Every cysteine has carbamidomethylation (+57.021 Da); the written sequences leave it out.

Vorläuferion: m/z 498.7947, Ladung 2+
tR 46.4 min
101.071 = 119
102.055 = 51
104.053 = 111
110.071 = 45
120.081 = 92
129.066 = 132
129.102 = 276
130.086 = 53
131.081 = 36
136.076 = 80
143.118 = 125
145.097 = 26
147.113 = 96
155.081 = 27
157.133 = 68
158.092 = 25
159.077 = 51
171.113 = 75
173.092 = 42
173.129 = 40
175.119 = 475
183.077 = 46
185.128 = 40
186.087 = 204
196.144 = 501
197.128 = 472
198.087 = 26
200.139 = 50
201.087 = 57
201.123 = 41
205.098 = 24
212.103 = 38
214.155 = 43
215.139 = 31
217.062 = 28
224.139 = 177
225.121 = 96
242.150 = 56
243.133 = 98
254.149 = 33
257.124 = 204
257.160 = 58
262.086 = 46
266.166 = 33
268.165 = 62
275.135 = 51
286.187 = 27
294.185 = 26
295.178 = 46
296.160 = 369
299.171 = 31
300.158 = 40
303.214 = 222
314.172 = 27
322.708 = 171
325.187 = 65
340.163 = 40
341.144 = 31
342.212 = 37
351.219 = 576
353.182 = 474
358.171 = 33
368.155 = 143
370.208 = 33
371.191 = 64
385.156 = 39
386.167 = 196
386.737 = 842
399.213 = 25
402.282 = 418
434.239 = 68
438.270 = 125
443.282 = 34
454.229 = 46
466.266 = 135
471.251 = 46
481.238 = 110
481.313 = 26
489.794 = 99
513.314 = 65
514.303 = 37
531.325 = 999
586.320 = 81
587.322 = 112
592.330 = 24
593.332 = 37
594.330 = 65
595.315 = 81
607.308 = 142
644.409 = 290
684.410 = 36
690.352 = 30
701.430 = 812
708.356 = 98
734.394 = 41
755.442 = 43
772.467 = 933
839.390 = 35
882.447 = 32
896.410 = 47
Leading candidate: (pyro)-QLQLLDRK
Probability: 99%
Modified residues: cyclisation to pyroglutamate on the N-terminus | Chemical formula: C44H77N13O13 | Precursor error: -1.5 ppm | Backbone bonds with an ion: 6 of 7 | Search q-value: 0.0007 | Order taken from the database: L5-D6
Explained peaks:
mz,ion
531.325,y4
772.467,y6
386.737,y6²⁺
353.182,b3
197.128,a2
644.409,y5
129.102,y1-H2O
303.214,y2
322.708,y5²⁺
466.266,b4
438.270,a4
101.071,Q immonium
489.794,p-H2O²⁺
225.121,b2
147.113,y1
513.314,y4-H2O
325.187,a3
257.160,y4-H2O²⁺
130.086,y1-NH3
755.442,y6-NH3
514.303,y4-NH3
443.282,y7²⁺
266.166,y4²⁺
286.187,y2-NH3

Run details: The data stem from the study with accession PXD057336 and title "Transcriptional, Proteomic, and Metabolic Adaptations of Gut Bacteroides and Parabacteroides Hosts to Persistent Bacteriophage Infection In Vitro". For digestion, trypsin was used. Instrument: Orbitrap Exploris 480, HCD.